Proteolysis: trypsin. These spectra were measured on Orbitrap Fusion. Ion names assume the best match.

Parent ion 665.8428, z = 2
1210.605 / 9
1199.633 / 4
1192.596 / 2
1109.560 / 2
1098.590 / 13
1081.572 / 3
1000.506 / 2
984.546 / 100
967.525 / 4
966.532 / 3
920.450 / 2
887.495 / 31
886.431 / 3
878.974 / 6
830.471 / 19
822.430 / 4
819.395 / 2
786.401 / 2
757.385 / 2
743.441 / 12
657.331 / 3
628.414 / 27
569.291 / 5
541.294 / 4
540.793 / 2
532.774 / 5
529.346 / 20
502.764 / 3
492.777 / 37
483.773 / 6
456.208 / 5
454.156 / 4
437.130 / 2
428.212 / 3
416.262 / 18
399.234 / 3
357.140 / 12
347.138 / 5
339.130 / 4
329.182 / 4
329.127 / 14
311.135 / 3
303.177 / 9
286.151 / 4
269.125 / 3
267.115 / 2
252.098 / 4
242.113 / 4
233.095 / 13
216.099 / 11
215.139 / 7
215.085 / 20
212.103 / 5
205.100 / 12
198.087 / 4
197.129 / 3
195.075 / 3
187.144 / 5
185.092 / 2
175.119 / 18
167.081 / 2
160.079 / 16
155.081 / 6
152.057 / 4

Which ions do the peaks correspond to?
internal PG (155.081), y1+ (175.119), internal TN-H2O (198.087), a2+ (205.100), internal NP (212.103), b2-H2O+ (215.085), internal TN (216.099), b2+ (233.095), internal PGS (242.113), internal NPG (269.125), y2-NH3+ (286.151), y2+ (303.177), b3-H2O+ (329.127), b3+ (347.138), internal PGSD (357.140), y3-NH3+ (399.234), y3+ (416.262), internal PGSDV (456.208), y9-H2O++ (483.773), y9++ (492.777), y4+ (529.346), y10-H2O++ (540.793), internal PGSDVI (569.291), y5+ (628.414), prec-NH3++ (657.331), y6+ (743.441), y7+ (830.471), y8+ (887.495), y9-H2O+ (966.532), y9-NH3+ (967.525), y9+ (984.546), y10-NH3+ (1081.572), y10+ (1098.590), y11+ (1199.633)

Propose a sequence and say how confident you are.
MTNPGSDVILQR, almost certain, 99%

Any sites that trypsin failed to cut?
Missed cleavages: none.